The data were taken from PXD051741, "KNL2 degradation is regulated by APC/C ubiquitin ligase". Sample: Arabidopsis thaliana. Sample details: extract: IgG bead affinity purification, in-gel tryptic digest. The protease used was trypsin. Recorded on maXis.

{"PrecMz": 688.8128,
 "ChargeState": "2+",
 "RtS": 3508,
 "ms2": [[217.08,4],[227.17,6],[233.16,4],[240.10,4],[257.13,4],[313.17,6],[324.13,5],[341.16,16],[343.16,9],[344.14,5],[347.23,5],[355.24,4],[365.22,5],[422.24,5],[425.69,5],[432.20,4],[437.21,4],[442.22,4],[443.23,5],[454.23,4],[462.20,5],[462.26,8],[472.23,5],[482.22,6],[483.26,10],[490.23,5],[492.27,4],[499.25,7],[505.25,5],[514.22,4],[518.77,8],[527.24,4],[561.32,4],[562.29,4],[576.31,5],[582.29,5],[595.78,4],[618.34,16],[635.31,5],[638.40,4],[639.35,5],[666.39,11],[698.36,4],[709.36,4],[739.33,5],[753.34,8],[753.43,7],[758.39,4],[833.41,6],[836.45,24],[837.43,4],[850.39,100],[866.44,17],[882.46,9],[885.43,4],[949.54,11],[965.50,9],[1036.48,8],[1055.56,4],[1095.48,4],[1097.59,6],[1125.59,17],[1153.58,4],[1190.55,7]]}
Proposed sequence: WPGWPGDC(+57.02)VFR (0.90)
Mods: carbamidomethylation on C8
Precursor mass error: -1.5 ppm
Share of listed intensity explained: 31%
Bond coverage: 4 of 10
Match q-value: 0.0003
Stretches of unproven order: P2-G3, G6-R11
Explained peaks: 313.17 -> a3 | 341.16 -> b3 | 425.69 -> y7^2+ | 527.24 -> b4 | 595.78 -> y10^2+ | 753.34 -> y6 | 850.39 -> y7 | 1036.48 -> y8 | 1190.55 -> y10